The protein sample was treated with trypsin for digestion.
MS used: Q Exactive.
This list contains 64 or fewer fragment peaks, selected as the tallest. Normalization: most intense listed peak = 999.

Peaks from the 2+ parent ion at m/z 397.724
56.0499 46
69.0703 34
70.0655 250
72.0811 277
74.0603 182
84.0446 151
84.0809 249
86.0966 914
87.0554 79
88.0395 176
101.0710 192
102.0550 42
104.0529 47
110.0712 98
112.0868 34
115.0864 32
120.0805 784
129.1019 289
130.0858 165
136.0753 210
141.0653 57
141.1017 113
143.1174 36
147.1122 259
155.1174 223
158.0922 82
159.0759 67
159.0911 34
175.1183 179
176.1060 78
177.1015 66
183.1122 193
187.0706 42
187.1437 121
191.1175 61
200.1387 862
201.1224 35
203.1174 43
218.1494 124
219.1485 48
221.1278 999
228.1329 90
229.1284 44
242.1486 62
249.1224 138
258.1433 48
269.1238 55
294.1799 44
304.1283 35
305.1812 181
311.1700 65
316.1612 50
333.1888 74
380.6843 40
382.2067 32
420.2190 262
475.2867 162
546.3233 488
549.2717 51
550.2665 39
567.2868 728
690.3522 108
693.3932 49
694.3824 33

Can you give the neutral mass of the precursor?
793.433 Da, from (m/z − 1.00728) × 2.

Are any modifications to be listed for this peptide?
No modifications to list.

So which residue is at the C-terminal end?
K, lysine.

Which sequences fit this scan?
#1 TFAGLSAK [99%]

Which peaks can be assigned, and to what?
a2 (221.1278); immonium L/I (86.0966); y2-H2O (200.1387); immonium F (120.0805); y6 (546.3233); y1-H2O (129.1019); y1 (147.1122); immonium K-NH3 (84.0809); a1 (74.0603); y3 (305.1812); y1-NH3 (130.0858); y5 (475.2867); b2 (249.1224); y2 (218.1494); int SA (159.0759); int AGL (242.1486); int SA-H2O (141.0653); y7 (693.3932); int GLS (258.1433); y2-NH3 (201.1224)

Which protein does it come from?
DUF7789 domain-containing protein (MEDL_66218, A0A8S3VAJ5), residues 56 to 63.

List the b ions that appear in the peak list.
b2.

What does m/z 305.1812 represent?
m/z 305.1812 is identified as y3, representing the last 3 residues (SAK), charge 1+.

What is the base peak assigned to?
Assignment for m/z 221.1278: a2, i.e. the first 2 residues (TF), charge 1+, minus CO.